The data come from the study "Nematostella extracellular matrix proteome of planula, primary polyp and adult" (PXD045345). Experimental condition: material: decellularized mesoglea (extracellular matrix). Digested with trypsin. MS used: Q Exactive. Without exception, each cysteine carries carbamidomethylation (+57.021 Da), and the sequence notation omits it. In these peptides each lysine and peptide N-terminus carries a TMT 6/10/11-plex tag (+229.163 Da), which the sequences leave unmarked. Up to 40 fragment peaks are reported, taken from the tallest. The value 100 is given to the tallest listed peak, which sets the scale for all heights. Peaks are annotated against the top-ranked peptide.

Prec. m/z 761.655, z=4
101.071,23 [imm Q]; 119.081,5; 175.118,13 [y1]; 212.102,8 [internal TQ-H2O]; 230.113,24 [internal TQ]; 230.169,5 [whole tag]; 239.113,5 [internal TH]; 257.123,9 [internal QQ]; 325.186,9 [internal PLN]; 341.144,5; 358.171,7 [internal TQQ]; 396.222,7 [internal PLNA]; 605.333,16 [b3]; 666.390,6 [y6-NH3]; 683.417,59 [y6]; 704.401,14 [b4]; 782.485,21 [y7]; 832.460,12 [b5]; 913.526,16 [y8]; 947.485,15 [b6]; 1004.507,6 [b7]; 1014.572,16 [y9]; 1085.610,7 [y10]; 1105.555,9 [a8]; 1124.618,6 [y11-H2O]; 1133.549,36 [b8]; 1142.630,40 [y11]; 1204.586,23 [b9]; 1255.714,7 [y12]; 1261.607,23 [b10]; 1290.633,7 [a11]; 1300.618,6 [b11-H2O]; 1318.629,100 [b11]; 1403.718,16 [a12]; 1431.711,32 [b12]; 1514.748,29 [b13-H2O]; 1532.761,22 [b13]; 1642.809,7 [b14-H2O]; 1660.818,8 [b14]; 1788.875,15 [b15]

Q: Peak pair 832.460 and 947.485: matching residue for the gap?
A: The distance between the peaks is 115.025, which fits the residue mass of aspartate (D), 115.027.

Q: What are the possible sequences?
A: HTHVQDGEAGGITQQIGATMVPLNAIR
Estimated confidence: very high

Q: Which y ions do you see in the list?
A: y1, y6, y7, y8, y9, y10, y11 and y12.